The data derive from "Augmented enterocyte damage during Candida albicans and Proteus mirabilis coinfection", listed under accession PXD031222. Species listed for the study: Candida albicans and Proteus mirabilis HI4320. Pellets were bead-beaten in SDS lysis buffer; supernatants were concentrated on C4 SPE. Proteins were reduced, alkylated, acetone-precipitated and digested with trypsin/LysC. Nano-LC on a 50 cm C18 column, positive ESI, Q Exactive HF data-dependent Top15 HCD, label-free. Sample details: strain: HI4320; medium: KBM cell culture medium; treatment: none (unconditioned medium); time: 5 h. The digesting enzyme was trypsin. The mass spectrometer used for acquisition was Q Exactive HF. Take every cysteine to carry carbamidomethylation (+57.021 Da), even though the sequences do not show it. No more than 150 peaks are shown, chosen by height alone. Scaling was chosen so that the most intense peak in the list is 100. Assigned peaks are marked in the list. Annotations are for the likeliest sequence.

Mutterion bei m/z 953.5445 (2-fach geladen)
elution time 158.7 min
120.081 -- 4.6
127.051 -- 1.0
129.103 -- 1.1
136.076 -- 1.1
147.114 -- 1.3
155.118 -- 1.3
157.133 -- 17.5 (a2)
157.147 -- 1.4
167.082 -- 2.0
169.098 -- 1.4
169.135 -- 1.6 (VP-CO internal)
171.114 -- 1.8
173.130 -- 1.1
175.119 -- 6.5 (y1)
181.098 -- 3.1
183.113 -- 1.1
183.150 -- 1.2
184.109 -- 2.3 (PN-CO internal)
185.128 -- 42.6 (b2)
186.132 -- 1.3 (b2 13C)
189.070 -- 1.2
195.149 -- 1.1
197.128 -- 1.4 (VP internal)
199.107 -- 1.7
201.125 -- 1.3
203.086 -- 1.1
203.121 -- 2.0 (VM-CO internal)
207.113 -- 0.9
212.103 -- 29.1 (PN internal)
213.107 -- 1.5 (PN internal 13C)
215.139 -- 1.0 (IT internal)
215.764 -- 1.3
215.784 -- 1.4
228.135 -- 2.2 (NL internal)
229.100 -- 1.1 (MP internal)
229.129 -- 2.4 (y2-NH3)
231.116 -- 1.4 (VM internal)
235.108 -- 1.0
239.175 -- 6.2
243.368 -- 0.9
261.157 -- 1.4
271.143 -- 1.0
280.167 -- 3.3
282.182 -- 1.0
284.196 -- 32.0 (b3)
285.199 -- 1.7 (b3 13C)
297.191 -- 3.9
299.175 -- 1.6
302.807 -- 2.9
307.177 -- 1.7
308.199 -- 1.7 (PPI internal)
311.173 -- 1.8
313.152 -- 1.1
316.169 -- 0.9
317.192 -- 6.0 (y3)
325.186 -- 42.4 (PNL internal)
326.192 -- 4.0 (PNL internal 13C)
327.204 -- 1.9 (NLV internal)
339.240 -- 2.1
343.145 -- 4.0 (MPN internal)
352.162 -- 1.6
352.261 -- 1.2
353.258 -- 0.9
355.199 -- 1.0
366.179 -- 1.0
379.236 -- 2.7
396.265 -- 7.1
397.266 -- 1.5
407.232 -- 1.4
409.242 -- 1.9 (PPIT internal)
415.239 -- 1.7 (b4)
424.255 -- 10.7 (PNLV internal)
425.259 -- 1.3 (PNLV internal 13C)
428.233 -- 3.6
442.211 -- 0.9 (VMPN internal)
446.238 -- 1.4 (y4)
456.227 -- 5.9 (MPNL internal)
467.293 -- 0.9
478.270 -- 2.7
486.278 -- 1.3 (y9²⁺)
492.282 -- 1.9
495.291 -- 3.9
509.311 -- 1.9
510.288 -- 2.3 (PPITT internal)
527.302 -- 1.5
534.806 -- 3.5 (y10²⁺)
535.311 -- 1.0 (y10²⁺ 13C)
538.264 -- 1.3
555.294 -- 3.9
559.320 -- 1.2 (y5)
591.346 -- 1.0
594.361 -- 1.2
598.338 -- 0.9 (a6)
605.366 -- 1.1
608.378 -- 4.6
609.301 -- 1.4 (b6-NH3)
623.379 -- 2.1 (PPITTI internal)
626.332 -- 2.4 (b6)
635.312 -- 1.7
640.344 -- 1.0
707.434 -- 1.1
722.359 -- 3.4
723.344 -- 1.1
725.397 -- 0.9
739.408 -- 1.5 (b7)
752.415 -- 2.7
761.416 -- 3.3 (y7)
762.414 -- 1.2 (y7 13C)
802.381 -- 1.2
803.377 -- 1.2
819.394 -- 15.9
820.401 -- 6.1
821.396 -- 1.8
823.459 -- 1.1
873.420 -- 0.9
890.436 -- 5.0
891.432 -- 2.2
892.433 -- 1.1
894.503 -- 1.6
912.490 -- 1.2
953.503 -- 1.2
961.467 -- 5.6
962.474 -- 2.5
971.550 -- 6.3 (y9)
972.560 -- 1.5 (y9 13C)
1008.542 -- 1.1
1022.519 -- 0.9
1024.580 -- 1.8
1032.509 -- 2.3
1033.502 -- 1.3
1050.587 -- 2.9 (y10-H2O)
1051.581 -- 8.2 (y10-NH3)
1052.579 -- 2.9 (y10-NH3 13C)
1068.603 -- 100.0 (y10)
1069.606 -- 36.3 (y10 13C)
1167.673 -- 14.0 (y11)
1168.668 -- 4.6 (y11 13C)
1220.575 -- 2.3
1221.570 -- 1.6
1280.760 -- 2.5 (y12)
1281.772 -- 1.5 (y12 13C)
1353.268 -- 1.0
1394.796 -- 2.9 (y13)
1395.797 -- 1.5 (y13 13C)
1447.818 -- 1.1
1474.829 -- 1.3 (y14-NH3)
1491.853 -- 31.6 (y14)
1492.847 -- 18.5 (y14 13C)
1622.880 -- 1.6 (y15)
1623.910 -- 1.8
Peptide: AIVMPNLVPPITTIEAAR
ID confidence: confident
Mods: none
Calculated monoisotopic mass: 1905.0758 Da
Intensity explained: 72%
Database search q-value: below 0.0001
Taxon: Proteus mirabilis
Apparently also in the isolation window: GNPTVEAEVHLEGGFVGMAAAPSGASTGSR [z=3] - y7 = 635.312, y9 = 819.394, y10 = 890.436, y11 = 961.467, y12 = 1032.509, y14 = 1220.575